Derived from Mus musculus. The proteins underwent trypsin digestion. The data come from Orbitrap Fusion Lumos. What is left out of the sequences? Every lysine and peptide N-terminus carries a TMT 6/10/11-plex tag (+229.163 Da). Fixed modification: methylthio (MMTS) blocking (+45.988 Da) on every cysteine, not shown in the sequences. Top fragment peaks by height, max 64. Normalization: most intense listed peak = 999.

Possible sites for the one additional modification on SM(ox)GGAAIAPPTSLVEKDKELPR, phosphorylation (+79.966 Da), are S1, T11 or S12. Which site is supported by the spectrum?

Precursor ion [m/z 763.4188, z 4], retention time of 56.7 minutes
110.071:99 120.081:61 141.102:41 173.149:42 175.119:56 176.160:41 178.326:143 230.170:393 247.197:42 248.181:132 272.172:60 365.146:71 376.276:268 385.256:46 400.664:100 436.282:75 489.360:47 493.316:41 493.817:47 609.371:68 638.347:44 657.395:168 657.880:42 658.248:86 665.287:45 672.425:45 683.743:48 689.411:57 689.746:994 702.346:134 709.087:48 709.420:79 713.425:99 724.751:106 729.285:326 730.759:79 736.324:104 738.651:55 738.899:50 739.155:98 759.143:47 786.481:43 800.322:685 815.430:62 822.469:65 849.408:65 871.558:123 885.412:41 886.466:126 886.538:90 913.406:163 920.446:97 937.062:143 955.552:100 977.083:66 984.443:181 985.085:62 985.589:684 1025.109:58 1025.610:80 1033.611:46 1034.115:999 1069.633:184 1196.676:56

The position is S1, as in S(ph)M(ox)GGAAIAPPTSLVEKDKELPR. The ions y14^3+ at 689.746, b6 at 800.322 and y14^2+ at 1034.115 fit S1 and not T11. On the basis of y14^3+ at 689.746, b6 at 800.322 and y14^2+ at 1034.115, the site that fits is S1, not S12.

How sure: confident, 99%
Fragment matches:
| m/z | ion |
|---|---|
| 175.12 | y1 |
| 272.17 | y2 |
| 385.26 | y3 |
| 871.56 | y5 |
| 436.28 | y5^2+ |
| 672.43 | y7^2+ |
| 786.48 | y9^2+ |
| 886.54 | y11^2+ |
| 937.06 | y12^2+ |
| 985.59 | y13^2+ |
| 657.40 | y13^3+ |
| 1034.12 | y14^2+ |
| 689.75 | y14^3+ |
| 1069.63 | y15^2+ |
| 713.43 | y15^3+ |
| 658.25 | b4 |
| 729.29 | b5 |
| 800.32 | b6 |
| 913.41 | b7 |
| 984.44 | b8 |
| 977.08 | y13-NH3^2+ |
| 1025.11 | y14-H2O^2+ |
| 1025.61 | y14-NH3^2+ |
| 665.29 | b5-CH4SO |
| 702.35 | b6-H3PO4 |
| 736.32 | b6-CH4SO |
| 815.43 | b7-H3PO4 |
| 849.41 | b7-CH4SO |
| 886.47 | b8-H3PO4 |
| 920.45 | b8-CH4SO |
| 885.41 | a7 |
| 230.17 | cleaved tag |